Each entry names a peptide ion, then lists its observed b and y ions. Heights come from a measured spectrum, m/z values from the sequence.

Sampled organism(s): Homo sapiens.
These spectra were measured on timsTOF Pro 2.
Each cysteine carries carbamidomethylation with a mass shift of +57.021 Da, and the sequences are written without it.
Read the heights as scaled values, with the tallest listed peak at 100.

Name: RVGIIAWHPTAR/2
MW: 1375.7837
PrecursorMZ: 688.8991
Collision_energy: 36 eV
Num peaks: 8
444.257 55 y4
581.315 71 y5
610.404 29 b6
933.542 39 b8
951.516 100 y8
1121.621 43 y10
1202.679 29 b11
1220.690 61 y11

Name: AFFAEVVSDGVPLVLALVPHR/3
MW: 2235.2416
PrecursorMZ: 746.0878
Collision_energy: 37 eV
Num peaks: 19
219.113 38 b2
312.178 39 y2
366.181 46 b3
409.231 70 y3
508.299 100 y4
557.858 46 y10(2+)
566.261 83 b5
621.383 74 y5
665.329 36 b6
692.420 21 y6
693.417 50 y13(2+)
764.398 21 b7
805.504 45 y7
904.573 80 y8
1017.657 25 y9
1023.478 34 b10
1114.709 86 y10
1122.547 22 b11
1270.799 24 y12

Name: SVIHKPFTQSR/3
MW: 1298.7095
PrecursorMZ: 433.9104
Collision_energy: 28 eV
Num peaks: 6
283.176 43 b5(2+)
390.210 46 y3
491.257 20 y4
638.326 51 y5
735.378 27 y6
863.473 100 y7

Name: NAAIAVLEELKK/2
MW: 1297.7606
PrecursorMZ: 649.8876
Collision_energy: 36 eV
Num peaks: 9
257.124 59 b3
388.292 28 y3
441.246 56 b5
517.334 67 y4
646.377 75 y5
858.529 48 y7
929.567 55 y8
1042.651 100 y9
1113.688 14 y10

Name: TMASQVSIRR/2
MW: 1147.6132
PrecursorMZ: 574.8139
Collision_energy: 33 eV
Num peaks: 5
304.133 63 b3
331.220 89 y2
531.336 20 y4
630.405 72 y5
974.509 100 b9